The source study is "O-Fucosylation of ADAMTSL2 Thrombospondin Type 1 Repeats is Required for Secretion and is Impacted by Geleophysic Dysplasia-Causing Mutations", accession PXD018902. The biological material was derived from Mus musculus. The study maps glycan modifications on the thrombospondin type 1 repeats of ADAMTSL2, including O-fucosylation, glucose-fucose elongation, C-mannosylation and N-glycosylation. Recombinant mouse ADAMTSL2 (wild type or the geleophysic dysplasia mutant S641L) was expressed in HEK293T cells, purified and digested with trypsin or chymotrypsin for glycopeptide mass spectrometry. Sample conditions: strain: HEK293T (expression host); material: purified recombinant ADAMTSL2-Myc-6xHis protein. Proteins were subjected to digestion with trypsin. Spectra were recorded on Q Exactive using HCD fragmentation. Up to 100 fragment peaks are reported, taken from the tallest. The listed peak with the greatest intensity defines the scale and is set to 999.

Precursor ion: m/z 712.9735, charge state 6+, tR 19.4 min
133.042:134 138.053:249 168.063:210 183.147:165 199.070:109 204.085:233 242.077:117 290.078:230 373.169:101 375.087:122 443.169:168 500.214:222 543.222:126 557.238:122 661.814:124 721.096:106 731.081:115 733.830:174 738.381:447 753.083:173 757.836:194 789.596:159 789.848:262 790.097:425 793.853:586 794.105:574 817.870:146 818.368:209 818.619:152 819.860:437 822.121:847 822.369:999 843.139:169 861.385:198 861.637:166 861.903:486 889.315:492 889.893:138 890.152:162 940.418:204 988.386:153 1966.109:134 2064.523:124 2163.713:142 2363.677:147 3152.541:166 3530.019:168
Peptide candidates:
* C(+57.02)EPIGC(+57.02)DGVLFSTHTLDKC(+57.02)GVC(+57.02)QGDGSSC(+57.02)THVTGNYRK	tentative, 60%
Precursor neutral mass: 4271.797 Da
Ions assigned: 889.315 (b8), 738.381 (y6), 819.860 (y15 2+), 290.078 (b2), 500.214 (b4), 733.830 (y13 2+), 988.386 (b9), 133.042 (a1), 543.222 (internal PIGC(+57.02)D), 661.814 (y11 2+), 557.238 (b5)